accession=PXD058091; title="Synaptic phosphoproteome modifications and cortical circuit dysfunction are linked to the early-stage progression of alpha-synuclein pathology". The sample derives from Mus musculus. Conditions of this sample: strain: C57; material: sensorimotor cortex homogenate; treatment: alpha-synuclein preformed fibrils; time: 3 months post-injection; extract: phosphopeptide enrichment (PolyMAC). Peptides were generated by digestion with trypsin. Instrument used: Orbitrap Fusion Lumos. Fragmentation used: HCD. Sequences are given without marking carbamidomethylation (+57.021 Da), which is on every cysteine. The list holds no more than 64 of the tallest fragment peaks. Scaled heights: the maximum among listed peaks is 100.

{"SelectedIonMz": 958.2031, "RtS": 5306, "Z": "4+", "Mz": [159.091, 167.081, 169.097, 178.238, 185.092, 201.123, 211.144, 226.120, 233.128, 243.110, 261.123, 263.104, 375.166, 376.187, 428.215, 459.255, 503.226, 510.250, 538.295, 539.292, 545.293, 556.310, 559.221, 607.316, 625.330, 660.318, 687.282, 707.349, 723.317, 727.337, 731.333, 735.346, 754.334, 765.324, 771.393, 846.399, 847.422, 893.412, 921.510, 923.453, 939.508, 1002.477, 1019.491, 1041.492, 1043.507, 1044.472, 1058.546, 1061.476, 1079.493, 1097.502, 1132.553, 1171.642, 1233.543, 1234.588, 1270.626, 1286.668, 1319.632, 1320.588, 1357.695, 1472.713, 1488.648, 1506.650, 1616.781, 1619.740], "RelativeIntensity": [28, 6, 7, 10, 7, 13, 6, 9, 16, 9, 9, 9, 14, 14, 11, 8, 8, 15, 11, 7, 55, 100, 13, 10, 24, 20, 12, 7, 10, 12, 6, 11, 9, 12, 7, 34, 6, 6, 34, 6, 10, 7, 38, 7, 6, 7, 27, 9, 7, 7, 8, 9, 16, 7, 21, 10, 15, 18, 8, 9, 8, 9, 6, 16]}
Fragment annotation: 459.255 y4; 556.310 y5 +P; 723.317 y6 +S[+79.9663]; 1019.491 y9 +PAK; 510.250 y9^2; 1319.632 y26^2; 1079.493 b10; 538.295 y5-H2O; 539.292 y5-NH3; 625.330 y6-H3PO4; 921.510 y9-H3PO4; 1002.477 y9-NH3; 893.412 y17-NH3^2; 1270.626 y26-H3PO4^2; 559.221 b6-NH3; 687.282 b7-NH3; 1061.476 b10-H2O; 167.081 internal SP-H2O; 169.097 internal PA; 185.092 internal SP; 211.144 internal IP; 226.120 internal GPA; 233.128 internal PY-CO; 243.110 internal NQ; 261.123 internal PY; 263.104 internal FD; 375.166 internal PYN; 376.187 internal FDI; 503.226 internal PYNQ; 765.324 internal PYNQFD; 159.091 imm(W)
Ranking:
1. GGSPYNQFDIIPGDTLGGHTGPAGDSWLPAKS[+79.9663]PPTNK, probability 60%
Observed mass: 3828.783 Da